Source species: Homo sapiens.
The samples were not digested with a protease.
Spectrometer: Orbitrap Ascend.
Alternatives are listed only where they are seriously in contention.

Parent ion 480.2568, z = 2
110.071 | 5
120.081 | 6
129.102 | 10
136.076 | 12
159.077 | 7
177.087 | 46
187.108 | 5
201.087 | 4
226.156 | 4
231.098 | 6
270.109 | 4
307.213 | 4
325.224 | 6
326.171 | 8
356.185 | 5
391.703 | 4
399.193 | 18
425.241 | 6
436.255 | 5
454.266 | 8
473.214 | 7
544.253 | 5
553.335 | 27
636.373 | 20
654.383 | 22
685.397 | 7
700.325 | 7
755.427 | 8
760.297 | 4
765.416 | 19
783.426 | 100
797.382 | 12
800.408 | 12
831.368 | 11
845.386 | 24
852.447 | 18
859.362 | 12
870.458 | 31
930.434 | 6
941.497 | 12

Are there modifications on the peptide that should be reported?
No, none.

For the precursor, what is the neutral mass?
Neutral mass: 958.499 Da; formula: (m/z − 1.00728) × 2.

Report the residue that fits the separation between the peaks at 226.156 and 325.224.
The match is valine (V): gap 99.068, residue mass 99.068.

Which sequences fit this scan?
* KPVEVTESA | near certain

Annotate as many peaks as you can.
159.077: y2-H2O
177.087: y2
226.156: b2
231.098: int. TE
307.213: b3-H2O
325.224: b3
326.171: int. PVE
425.241: int. PVEV
436.255: b4-H2O
454.266: b4
553.335: b5
636.373: b6-H2O
654.383: b6
755.427: a7
765.416: b7-H2O
783.426: b7
852.447: b8-H2O
870.458: b8

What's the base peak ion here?
m/z 783.426, ion b7, the first 7 residues (KPVEVTE), charge 1+.

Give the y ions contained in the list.
y2.

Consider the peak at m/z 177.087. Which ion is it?
The signal at m/z 177.087 is annotated y2: the last 2 residues (SA), charge 1+.